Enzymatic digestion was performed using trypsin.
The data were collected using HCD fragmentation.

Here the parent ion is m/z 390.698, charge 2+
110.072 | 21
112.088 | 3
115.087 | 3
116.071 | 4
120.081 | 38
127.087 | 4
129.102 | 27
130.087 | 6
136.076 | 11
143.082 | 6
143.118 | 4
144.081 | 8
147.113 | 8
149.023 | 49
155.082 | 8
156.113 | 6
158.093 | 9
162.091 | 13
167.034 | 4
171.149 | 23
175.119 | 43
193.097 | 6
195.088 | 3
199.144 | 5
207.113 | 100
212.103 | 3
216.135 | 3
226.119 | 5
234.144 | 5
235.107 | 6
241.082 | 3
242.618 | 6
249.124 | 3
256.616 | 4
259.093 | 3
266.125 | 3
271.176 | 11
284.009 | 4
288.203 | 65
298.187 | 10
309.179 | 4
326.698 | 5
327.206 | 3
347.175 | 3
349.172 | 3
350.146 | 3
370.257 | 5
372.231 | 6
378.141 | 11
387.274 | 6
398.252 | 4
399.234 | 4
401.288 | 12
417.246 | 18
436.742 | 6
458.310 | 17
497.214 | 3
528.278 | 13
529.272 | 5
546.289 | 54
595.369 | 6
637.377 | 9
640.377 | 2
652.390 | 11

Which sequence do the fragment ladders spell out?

The precursor is at m/z 390.698, its charge is 2+, and its neutral mass is 779.381 Da.

The y ladder begins at 19.018 (water plus a proton) and is read from the C-terminus:
y1 175.119: +156.101 = R
y2 288.203: +113.084 = L/I
y3 417.246: +129.043 = E
y4 546.289: +129.043 = E
MH+ exceeds the last y ion by 234.10, corresponding to tentatively A + Y, or F + S, or H + P, order unknown

Reading, N- to C-terminus: [234.10 Da]EELR (unresolved stretches are given as masses). L is written for L/I.

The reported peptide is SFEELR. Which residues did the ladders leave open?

234.10 = SF (calculated 234.100)
Calculated mass 779.381 Da; observed 779.381 Da.

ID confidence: probable, 90%
Explained peaks: 112.088 imm R-NH3 | 120.081 imm F | 158.093 y1-NH3 | 175.119 y1 | 207.113 a2 | 235.107 b2 | 241.082 internal EE-H2O | 259.093 internal EE | 271.176 y2-NH3 | 288.203 y2 | 399.234 y3-H2O | 417.246 y3 | 528.278 y4-H2O | 546.289 y4